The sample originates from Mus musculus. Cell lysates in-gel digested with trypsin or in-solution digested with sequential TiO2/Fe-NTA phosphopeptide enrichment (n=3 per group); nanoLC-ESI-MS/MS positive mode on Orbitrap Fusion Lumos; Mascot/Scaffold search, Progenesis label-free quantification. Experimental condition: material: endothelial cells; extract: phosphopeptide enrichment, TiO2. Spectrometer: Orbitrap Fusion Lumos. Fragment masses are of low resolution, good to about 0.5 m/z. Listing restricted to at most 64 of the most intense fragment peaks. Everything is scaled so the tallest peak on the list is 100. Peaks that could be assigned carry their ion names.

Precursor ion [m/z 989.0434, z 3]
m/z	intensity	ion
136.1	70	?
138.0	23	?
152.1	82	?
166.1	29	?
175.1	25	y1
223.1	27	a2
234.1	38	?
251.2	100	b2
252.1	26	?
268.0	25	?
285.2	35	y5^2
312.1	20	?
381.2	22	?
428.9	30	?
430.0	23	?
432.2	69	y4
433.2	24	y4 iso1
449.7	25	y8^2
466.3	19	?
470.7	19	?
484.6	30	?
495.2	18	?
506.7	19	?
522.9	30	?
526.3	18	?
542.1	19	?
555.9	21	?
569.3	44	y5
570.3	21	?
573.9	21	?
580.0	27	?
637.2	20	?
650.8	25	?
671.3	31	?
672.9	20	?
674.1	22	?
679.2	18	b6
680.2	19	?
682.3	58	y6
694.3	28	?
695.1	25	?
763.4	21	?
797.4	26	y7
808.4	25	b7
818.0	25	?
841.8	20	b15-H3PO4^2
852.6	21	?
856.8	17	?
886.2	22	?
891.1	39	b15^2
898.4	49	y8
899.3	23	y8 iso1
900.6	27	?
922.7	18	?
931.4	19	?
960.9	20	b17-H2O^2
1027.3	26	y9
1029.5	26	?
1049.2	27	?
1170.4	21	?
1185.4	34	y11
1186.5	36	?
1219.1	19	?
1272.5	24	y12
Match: LHNENAEM[Oxidation]DS[Phospho]DSSS[Phospho]SGTETDLHGSLR
Conf.: speculative
Next best: LHNENAEM[Oxidation]DSDSS[Phospho]SS[Phospho]GTETDLHGSLR, speculative; LHNENAEM[Oxidation]DS[Phospho]DSS[Phospho]SSGTETDLHGSLR, speculative; LHNENAEM[Oxidation]DS[Phospho]DS[Phospho]SSSGTETDLHGSLR, speculative